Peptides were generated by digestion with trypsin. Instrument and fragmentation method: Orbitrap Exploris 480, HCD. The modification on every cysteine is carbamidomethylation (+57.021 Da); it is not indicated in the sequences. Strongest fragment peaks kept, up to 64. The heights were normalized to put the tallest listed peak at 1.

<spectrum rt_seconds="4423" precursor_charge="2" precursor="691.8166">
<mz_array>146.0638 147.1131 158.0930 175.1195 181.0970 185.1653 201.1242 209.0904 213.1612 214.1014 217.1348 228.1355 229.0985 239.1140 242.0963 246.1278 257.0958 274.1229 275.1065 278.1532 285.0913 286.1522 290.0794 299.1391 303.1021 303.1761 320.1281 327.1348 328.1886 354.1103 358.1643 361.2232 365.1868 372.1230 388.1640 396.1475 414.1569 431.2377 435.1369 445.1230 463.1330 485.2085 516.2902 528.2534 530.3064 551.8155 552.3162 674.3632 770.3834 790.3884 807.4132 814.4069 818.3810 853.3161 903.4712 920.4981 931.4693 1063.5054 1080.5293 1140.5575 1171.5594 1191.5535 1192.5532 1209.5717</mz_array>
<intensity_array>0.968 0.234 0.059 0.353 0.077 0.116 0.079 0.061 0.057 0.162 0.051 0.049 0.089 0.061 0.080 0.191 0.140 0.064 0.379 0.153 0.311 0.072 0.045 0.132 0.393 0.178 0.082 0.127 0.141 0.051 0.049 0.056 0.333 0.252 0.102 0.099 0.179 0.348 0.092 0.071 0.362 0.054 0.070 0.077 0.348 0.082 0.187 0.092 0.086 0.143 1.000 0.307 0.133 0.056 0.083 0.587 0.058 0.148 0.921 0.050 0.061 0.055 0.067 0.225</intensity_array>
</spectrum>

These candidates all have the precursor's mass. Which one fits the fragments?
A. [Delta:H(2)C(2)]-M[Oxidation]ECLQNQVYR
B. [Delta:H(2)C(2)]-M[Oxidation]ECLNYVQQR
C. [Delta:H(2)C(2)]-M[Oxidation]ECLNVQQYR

Answer: B
The b and y ion matches total 7 for A, 10 for B and 7 for C.

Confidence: good
Explained peaks: 175.1195 [y1] | 303.1761 [y2] | 431.2377 [y3] | 530.3064 [y4] | 807.4132 [y6] | 920.4981 [y7] | 1080.5293 [y8] | 1209.5717 [y9] | 303.1021 [b2] | 463.1330 [b3] | 158.0930 [y1-NH3] | 286.1522 [y2-NH3] | 790.3884 [y6-NH3] | 903.4712 [y7-NH3] | 1063.5054 [y8-NH3] | 1191.5535 [y9-H2O] | 1192.5532 [y9-NH3] | 285.0913 [b2-H2O] | 445.1230 [b3-H2O] | 146.0638 [a1] | 275.1065 [a2] | 435.1369 [a3] | 228.1355 [internal LN] | 246.1278 [internal CL-CO] | 274.1229 [internal CL] | 290.0794 [internal EC] | 388.1640 [internal CLN]